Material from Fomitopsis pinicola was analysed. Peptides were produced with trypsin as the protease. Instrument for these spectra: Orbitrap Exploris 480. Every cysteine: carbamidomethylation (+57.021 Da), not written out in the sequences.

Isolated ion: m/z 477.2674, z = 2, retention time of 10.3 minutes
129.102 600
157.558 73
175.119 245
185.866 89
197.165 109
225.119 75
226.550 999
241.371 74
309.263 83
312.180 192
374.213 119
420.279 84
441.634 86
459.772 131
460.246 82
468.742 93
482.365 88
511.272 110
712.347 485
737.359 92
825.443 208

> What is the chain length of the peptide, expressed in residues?
Peptide length = 8 residues.

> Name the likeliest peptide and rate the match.
KLSNHAQR
Match probability: 99%

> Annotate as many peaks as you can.
175.119 y1; 374.213 y3; 511.272 y4; 712.347 y6